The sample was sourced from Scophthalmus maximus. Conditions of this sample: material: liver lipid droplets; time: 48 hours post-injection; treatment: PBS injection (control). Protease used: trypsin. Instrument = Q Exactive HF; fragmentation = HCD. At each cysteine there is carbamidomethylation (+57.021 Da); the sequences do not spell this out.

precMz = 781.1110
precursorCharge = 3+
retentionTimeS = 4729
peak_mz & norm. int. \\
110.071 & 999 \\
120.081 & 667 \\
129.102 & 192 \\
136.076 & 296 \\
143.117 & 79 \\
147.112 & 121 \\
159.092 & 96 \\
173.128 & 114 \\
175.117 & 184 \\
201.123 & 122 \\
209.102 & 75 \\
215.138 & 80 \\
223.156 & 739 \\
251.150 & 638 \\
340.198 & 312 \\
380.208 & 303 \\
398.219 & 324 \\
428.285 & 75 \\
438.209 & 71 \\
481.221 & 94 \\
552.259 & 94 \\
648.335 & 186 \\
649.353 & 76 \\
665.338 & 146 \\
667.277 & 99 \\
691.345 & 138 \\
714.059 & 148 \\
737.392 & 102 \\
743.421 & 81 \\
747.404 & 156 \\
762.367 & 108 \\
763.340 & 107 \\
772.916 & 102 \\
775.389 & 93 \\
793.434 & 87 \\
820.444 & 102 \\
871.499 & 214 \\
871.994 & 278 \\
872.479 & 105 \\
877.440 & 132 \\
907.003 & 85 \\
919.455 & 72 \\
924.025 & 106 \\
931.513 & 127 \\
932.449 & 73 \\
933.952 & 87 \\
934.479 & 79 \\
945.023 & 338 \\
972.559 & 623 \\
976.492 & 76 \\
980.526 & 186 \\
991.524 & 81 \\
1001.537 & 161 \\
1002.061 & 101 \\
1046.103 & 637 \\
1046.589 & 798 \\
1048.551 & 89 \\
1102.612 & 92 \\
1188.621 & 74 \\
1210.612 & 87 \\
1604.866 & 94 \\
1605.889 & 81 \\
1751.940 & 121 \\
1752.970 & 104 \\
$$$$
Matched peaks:
mz,ion
340.198,y(3)
924.025,y(17)^2+
972.559,y(18)^2+
1046.103,y(19)^2+
1102.612,y(20)^2+
251.150,b(2)
398.219,b(3)
793.434,b(14)^2+
871.499,b(16)^2+
945.023,b(17)^2+
380.208,b(3)-H2O
223.156,a(2)
209.102,internal-HA
215.138,internal-TL
110.071,H immonium
120.081,F immonium
871.994,b(16)^2+ iso1
Likeliest peptide: HIFPPNLERPTLAVVGFIHAL
Posterior probability: 90%
Could also be: nothing close
Molecular formula: C112H173N29O26
Intensity explained: 52%
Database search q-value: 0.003
Residues the ladder does not order: P5-V14, V15-G16, H19-L21